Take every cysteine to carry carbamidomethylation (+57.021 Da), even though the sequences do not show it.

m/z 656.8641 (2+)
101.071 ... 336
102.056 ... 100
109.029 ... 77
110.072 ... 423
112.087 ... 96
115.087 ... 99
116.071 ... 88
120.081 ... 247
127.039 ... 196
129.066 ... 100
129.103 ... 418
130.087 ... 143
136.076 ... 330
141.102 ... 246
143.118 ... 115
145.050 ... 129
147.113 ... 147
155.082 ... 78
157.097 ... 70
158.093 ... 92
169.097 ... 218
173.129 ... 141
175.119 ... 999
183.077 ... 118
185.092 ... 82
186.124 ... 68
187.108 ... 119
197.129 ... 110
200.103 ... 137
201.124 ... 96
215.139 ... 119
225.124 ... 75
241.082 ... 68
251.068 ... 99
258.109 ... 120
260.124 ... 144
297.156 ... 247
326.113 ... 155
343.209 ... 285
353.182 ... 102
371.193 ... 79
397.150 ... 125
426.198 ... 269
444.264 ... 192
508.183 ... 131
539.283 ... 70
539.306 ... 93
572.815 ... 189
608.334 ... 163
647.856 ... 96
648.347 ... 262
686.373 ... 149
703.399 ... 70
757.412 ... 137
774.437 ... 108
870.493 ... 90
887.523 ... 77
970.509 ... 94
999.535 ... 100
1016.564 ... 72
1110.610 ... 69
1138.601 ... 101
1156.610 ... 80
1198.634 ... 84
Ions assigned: 175.119 (y1) | 101.071 (Imm-Q) | 343.209 (y3) | 426.198 (b4) | 648.347 (prec-NH3²⁺) | 297.156 (b3) | 120.081 (Imm-F) | 141.102 (a2) | 169.097 (b2) | 444.264 (y8²⁺) | 572.815 (y10²⁺) | 608.334 (y11²⁺) | 686.373 (y6-NH3) | 757.412 (y7-NH3) | 200.103 (int(AQ)) | 258.109 (int(QE)) | 774.437 (y7) | 353.182 (int(QEL-H2O)) | 1138.601 (b11) | 999.535 (y9-NH3) | 102.056 (Imm-E) | 647.856 (prec-H2O²⁺) | 112.087 (Imm-R-NH3) | 970.509 (b9) | 539.306 (y5-NH3) | 158.093 (y1-NH3) | 870.493 (y8-NH3) | 1198.634 (y11-NH3) | 371.193 (int(QEL)) | 887.523 (y8) | 1016.564 (y9) | 539.283 (b5) | 703.399 (y6) | 1110.610 (a11)
Sequence: PAQELAFGRPAR
Reliability: very high
Alternative assignments: nothing close
Matched intensity: 58%; Cleavages seen: 8 of 11; Protein: Globulin-3A (LOC101290596, I6QQ39); Taxon: Triticum aestivum; Order not shown by the fragments: F7-R9, P10-A11

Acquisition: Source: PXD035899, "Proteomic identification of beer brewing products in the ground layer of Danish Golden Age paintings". Sample details: material: painting ground layer (canvas). Protein digestion was performed with trypsin. Which instrument and fragmentation? Q Exactive HF and HCD.